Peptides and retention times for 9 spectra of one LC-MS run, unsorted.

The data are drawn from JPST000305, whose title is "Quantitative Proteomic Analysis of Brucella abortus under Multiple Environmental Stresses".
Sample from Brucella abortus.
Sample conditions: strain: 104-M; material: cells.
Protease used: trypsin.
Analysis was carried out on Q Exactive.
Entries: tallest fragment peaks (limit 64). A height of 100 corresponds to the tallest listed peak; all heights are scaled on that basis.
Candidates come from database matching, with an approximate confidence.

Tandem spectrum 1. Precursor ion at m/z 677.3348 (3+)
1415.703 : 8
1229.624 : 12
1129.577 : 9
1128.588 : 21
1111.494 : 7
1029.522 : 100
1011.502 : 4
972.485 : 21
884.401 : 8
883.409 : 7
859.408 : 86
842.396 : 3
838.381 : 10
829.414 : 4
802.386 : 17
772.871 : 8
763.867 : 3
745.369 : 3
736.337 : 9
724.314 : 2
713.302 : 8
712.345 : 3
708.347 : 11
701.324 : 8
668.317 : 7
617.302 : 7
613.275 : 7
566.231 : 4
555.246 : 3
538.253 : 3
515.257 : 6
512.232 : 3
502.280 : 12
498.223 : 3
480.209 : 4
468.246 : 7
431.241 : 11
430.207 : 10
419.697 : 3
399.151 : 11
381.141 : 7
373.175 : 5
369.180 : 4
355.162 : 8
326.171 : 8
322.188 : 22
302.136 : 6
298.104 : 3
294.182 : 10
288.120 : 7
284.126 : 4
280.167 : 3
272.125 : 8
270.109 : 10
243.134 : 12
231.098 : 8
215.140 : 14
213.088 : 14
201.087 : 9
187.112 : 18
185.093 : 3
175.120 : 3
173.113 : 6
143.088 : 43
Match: AAETLEGETVGLGGQDAHFK (0.99)
Peaks accounted for: y10 at 1029.522; y8 at 859.408; y9 at 972.485; y11 at 1128.588; y7 at 802.386; ET-H2O internal at 213.088; TL internal at 215.140; y12 at 1229.624; LE internal at 243.134; y4 at 502.280; y3 at 431.241; y14^2+ at 708.347; y2 at 294.182; y8^2+ at 430.207; GET-H2O internal at 270.109; AE internal at 201.087; b9-H2O at 884.401; y14 at 1415.703; b4-H2O at 355.162; b3 at 272.125; ET internal at 231.098; y15^2+ at 772.871; y5 at 617.302; b5-H2O at 468.246; GET internal at 288.120; AET internal at 302.136; y10^2+ at 515.257; b4 at 373.175; y16^2+ at 829.414; y10-H2O at 1011.502; AET-H2O internal at 284.126; y6 at 745.369; y8-NH3 at 842.396; y15-H2O^2+ at 763.867
RT: 45.4 min

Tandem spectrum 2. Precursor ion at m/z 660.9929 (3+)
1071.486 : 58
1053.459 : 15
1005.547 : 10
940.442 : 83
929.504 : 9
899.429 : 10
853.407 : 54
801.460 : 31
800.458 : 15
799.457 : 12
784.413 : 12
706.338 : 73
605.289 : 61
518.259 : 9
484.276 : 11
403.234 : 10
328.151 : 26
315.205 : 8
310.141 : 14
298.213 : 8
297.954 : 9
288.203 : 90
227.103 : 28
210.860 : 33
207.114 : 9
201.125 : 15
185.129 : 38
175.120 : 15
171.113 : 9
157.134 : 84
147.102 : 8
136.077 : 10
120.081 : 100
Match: AILGEPETVMSFTSDDLR (0.99)
Peaks accounted for: imm(F) at 120.081; y2 at 288.203; a2 at 157.134; y8 at 940.442; y6 at 706.338; y5 at 605.289; y9 at 1071.486; y7 at 853.407; b2 at 185.129; EP internal at 227.103; PET internal at 328.151; y1 at 175.120; y9-H2O at 1053.459; TV internal at 201.125; PET-H2O internal at 310.141; b5 at 484.276; y3 at 403.234; LG internal at 171.113; y4 at 518.259; b3 at 298.213
RT: 67.0 min

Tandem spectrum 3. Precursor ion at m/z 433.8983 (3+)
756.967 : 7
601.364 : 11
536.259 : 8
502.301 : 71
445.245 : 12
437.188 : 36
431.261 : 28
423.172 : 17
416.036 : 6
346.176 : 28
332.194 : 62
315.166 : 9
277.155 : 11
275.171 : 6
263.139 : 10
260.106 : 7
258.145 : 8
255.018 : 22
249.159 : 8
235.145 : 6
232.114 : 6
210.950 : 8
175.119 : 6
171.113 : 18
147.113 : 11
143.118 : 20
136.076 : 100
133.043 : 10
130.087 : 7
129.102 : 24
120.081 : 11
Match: LYC[Carbamidomethyl]VYVAVGQK (0.99)
Peaks accounted for: imm(Y) at 136.076; y5 at 502.301; y3 at 332.194; b3 at 437.188; y4 at 431.261; y1-H2O at 129.102; VA-CO internal at 143.118; VA internal at 171.113; YC[Carbamidomethyl]V internal at 423.172; b2 at 277.155; y1 at 147.113; y6 at 601.364; imm(C(cam)) at 133.043; VY internal at 263.139; y3-NH3 at 315.166; b4 at 536.259; a2 at 249.159; y2-NH3 at 258.145; C[Carbamidomethyl]V internal at 260.106; y1-NH3 at 130.087; y2 at 275.171; C[Carbamidomethyl]V-CO internal at 232.114; VY-CO internal at 235.145
RT: 46.8 min

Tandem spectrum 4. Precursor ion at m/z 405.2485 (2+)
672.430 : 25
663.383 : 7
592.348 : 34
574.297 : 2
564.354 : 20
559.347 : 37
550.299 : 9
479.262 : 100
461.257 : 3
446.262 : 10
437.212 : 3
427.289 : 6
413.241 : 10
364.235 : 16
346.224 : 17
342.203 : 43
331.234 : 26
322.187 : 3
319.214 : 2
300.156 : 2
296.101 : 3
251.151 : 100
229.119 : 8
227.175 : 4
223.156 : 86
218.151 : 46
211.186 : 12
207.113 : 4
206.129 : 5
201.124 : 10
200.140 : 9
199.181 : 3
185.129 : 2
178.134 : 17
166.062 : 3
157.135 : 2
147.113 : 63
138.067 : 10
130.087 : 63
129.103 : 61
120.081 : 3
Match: HLIDIAK (0.99)
Peaks accounted for: b4 at 479.262; b2 at 251.151; a2 at 223.156; y1 at 147.113; y1-NH3 at 130.087; y1-H2O at 129.103; y2 at 218.151; LID internal at 342.203; y5 at 559.347; b5 at 592.348; y3 at 331.234; y6 at 672.430; a5 at 564.354; b3-H2O at 346.224; b3 at 364.235; y4 at 446.262; IDIA internal at 413.241; y2-NH3 at 201.124; y2-H2O at 200.140; ID internal at 229.119; b6 at 663.383; LI internal at 227.175; b4-H2O at 461.257; LI-CO internal at 199.181; DIA internal at 300.156; IA internal at 185.129; IA-CO internal at 157.135
RT: 28.7 min

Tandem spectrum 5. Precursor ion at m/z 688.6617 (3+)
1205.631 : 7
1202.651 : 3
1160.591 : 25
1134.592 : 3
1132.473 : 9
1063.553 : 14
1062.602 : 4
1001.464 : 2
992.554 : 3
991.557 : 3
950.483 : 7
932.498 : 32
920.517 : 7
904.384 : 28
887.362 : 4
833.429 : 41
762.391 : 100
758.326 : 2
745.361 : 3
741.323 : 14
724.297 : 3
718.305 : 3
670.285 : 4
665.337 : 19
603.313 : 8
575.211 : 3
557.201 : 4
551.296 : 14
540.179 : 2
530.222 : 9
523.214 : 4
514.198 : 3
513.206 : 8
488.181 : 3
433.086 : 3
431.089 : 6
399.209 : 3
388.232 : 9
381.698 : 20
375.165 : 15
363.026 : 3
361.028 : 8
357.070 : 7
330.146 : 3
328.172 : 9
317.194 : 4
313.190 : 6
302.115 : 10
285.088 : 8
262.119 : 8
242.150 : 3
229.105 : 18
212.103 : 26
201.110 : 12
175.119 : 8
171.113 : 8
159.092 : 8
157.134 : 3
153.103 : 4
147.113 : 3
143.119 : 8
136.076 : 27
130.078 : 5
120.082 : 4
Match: WDLDPNYPMVAPNYAAAR (0.99)
Peaks accounted for: y7 at 762.391; y8 at 833.429; y9 at 932.498; b7 at 904.384; imm(Y) at 136.076; PN internal at 212.103; y11 at 1160.591; y7^2+ at 381.698; y6 at 665.337; PNY internal at 375.165; b6 at 741.323; y5 at 551.296; b2 at 302.115; b9 at 1132.473; y4 at 388.232; b4 at 530.222; PMV internal at 328.172; imm(W) at 159.092; y1 at 175.119; VA internal at 171.113; VA-CO internal at 143.119; b7-NH3 at 887.362; y3 at 317.194; y7-NH3 at 745.361; PMVA internal at 399.209; b6-NH3 at 724.297
RT: 63.1 min

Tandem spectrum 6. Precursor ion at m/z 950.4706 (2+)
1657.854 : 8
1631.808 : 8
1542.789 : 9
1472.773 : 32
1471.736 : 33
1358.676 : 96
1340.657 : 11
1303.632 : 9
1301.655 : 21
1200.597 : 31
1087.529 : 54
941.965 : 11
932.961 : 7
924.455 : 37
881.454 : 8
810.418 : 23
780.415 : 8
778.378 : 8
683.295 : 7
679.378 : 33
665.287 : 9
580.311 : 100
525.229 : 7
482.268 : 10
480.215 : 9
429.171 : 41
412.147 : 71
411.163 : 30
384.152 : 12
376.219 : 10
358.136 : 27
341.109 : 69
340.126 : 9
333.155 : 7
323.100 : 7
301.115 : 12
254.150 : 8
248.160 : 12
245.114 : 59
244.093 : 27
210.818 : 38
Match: QDNALGTLYNMVGFQTK (0.99)
Peaks accounted for: y5 at 580.311; y12 at 1358.676; b4-NH3 at 412.147; b3-NH3 at 341.109; y9 at 1087.529; b4 at 429.171; y8 at 924.455; y13 at 1471.736; y6 at 679.378; y10 at 1200.597; b4-H2O at 411.163; b3 at 358.136; b2 at 244.093; y7 at 810.418; y11 at 1301.655; y2 at 248.160; DNA internal at 301.115; y12-H2O at 1340.657; precursor-NH3^2+ at 941.965; y3 at 376.219; y14 at 1542.789; b3-H2O at 340.126; GFQ internal at 333.155; b5-NH3 at 525.229; b7-NH3 at 683.295
RT: 71.2 min

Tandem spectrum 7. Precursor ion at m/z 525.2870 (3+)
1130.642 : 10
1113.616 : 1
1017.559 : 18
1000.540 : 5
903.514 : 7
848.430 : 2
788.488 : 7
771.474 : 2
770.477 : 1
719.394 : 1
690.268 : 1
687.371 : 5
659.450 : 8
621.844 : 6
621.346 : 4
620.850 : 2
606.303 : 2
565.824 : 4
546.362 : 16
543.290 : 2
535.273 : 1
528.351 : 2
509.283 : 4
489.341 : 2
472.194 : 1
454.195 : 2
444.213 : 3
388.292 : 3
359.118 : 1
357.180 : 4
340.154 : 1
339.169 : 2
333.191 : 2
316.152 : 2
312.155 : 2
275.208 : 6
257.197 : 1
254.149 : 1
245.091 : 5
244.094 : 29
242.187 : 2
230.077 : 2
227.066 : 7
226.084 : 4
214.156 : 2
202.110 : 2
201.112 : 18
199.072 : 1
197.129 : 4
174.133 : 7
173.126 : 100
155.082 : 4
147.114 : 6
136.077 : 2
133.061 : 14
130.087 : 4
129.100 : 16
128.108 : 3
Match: SLDQLNDELGTLKK (0.99)
Peaks accounted for: a2 at 173.126; DQ internal at 244.094; y9 at 1017.559; y5 at 546.362; y10 at 1130.642; y6 at 659.450; y8 at 903.514; y7 at 788.488; y11-NH3^2+ M+1 at 621.844; y1 at 147.114; y2 at 275.208; y12^2+ at 687.371; y9-NH3 at 1000.540; y11-NH3^2+ at 621.346; y9^2+ at 509.283; LDQ internal at 357.180; y10^2+ at 565.824; y1-NH3 at 130.087; y3 at 388.292; b4 at 444.213; ND internal at 230.077; b3 at 316.152; y4 at 489.341; y11-H2O^2+ at 620.850; LK internal at 242.187; y5-H2O at 528.351; y10-NH3 at 1113.616; y7-H2O at 770.477; NDE internal at 359.118; y2-H2O at 257.197
RT: 48.8 min

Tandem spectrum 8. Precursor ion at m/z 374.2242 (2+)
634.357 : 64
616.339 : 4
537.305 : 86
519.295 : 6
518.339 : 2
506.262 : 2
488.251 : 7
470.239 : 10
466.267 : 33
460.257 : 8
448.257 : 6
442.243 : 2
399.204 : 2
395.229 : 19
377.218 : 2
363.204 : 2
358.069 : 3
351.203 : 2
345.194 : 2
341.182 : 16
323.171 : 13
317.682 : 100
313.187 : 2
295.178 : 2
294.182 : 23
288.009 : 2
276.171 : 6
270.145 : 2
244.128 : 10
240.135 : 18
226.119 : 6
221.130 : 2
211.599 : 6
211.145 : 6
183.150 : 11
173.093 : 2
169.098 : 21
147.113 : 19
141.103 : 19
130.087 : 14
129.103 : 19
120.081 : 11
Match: LPAATFK (0.99)
Peaks accounted for: y6^2+ at 317.682; y5 at 537.305; y6 at 634.357; y4 at 466.267; y2 at 294.182; PA internal at 169.098; y1-H2O at 129.103; y3 at 395.229; PA-CO internal at 141.103; y1 at 147.113; PAA internal at 240.135; PAAT internal at 341.182; y1-NH3 at 130.087; a2 at 183.150; imm(F) at 120.081; AAT internal at 244.128; PAATF internal at 488.251; y4-H2O at 448.257; y5-H2O at 519.295; y2-H2O at 276.171; AAT-H2O internal at 226.119; b2 at 211.145; y3-H2O at 377.218; AT internal at 173.093
RT: 30.9 min

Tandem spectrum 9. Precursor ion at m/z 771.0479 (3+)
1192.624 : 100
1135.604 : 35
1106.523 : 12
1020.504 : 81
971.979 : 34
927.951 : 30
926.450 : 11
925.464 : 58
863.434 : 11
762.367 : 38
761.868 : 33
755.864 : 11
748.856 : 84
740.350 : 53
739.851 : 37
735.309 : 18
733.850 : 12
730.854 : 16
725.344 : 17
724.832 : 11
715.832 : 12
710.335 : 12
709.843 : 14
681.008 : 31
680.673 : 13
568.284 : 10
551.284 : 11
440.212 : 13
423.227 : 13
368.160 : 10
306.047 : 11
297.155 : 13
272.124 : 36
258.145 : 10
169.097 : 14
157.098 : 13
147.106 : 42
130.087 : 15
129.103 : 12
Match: VGDPAQEGDHIGPLSSSIQFEK (0.99)
Peaks accounted for: y11 at 1192.624; y19^2+ at 1020.504; y8 at 925.464; b3 at 272.124; y10 at 1135.604; y18^2+ at 971.979; y19^3+ M+1 at 681.008; y17-NH3^2+ at 927.951; y1-NH3 at 130.087; PA internal at 169.097; y3 at 423.227; b2 at 157.098; PAQ internal at 297.155; y19^3+ at 680.673; b5 at 440.212; a2 at 129.103; y21^2+ at 1106.523; y4 at 551.284; y16-H2O^2+ at 863.434; b6 at 568.284; y2-H2O at 258.145
RT: 51.0 min